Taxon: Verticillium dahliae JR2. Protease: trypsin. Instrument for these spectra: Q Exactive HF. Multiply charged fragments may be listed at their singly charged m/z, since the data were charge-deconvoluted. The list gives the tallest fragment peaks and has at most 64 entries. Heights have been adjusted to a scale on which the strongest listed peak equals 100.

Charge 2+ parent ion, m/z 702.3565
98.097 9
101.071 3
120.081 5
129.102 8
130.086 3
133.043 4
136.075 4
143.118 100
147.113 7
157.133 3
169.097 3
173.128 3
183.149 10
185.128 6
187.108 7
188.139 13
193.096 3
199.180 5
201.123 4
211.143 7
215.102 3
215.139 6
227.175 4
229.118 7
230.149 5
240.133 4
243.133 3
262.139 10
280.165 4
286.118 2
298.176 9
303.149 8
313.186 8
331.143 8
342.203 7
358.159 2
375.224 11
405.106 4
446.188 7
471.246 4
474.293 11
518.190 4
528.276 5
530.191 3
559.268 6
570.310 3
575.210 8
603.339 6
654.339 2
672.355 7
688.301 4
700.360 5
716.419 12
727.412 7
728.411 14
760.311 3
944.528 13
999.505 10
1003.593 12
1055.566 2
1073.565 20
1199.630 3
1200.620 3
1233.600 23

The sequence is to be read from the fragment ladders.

The precursor, m/z 702.3565 with charge state 2+, has neutral mass 1402.698 Da.

y ladder as read from the C-terminus, with water plus a proton (19.018) as the base:
y1 147.113: +128.095 = K
y2 262.139: +115.026 = D
y3 375.224: +113.085 = L/I
y4 474.293: +99.069 = V
y5 603.339: +129.046 = E
y6 716.419: +113.080 = L/I
y8 944.528: +228.109 = a gap that may be D + L/I, or E + V, or M + P (this step gives no order)
y9 1073.565: +129.037 = E
y10 1233.600: +160.035 = C(+57.02)
Last y ion to whole peptide (MH+): 170.11 = L/I with the terminal +57.02

The b series goes from the N-terminus, and its starting value is a proton (1.007):
b 331.143: +330.136 = an unread stretch
b 575.210: +244.067 = a gap that may be D + E (this step gives no order)
b 688.301: +113.091 = L/I

Joining the ladders at b 575.210 and y 944.528: 115.03 = D

Result: [+57.0215]-IC[+57.0215]EDILEVLDK, 1402.701 Da (calculated). The masses do not tell L from I, so that choice is not read from the ladders.

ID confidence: 0.85
What each peak is: 147.113 (y1); 262.139 (y2); 375.224 (y3); 474.293 (y4); 603.339 (y5); 716.419 (y6); 944.528 (y8); 1073.565 (y9); 1233.600 (y10); 331.143 (b2); 575.210 (b4); 688.301 (b5); 129.102 (y1-H2O); 130.086 (y1-NH3); 1055.566 (y9-H2O); 143.118 (a1); 303.149 (a2); 199.180 (internal IL-CO); 201.123 (internal DI-CO); 215.139 (internal LE-CO); 227.175 (internal IL); 229.118 (internal DI); 243.133 (internal LE); 342.203 (internal DIL); 358.159 (internal EDI); 405.106 (internal C[+57.0215]ED); 471.246 (internal EDIL); 518.190 (internal C[+57.0215]EDI); 133.043 (imm(C(cam)))